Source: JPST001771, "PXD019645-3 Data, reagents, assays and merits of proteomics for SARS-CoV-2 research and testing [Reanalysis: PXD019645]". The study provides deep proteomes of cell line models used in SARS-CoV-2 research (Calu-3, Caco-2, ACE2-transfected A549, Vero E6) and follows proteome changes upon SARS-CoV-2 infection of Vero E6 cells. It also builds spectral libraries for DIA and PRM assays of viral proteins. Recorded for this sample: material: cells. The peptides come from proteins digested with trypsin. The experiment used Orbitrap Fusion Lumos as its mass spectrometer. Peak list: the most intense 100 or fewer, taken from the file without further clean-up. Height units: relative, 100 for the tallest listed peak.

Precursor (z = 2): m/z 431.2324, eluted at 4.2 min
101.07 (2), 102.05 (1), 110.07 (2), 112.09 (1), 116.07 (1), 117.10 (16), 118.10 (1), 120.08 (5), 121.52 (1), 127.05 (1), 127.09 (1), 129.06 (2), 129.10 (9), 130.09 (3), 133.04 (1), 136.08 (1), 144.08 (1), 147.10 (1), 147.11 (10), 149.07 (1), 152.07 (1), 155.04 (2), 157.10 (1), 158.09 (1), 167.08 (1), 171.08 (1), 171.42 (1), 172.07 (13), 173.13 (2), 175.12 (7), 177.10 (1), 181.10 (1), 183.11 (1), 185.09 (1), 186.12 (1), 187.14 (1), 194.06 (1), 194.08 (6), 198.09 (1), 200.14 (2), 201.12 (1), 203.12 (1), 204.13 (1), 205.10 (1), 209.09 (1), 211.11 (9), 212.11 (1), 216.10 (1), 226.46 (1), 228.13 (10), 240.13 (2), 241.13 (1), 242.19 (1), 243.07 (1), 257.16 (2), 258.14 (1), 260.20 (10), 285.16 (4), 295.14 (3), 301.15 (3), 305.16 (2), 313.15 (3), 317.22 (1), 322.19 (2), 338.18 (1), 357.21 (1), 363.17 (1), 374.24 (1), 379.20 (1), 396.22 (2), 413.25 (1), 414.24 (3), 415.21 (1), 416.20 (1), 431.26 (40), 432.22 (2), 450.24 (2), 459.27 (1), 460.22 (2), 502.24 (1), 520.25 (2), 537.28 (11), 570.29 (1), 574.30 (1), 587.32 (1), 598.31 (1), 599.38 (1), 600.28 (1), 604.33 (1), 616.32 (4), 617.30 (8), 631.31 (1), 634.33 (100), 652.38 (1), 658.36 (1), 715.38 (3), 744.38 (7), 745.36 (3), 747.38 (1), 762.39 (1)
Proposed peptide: VQPSQFR [98%]
Modifications: none | Matched intensity: 52% | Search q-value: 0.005 | Residues the ladder does not order: none
Peaks accounted for: 175.12: y1, 322.19: y2, 450.24: y3, 537.28: y4, 634.33: y5, 762.39: y6, 228.13: b2, 158.09: y1-NH3, 305.16: y2-NH3, 520.25: y4-NH3, 616.32: y5-H2O, 617.30: y5-NH3, 744.38: y6-H2O, 745.36: y6-NH3, 211.11: b2-NH3, 200.14: a2, 157.10: internal-PS-CO, 167.08: internal-PS-H2O, 185.09: internal-PS, 198.09: internal-SQ-H2O, 216.10: internal-SQ, 295.14: internal-QPS-H2O, 313.15: internal-QPS, 363.17: internal-SQF, 460.22: internal-PSQF, 101.07: imm Q, 112.09: imm R-NH3, 120.08: imm F, 212.11: b2-NH3 M+1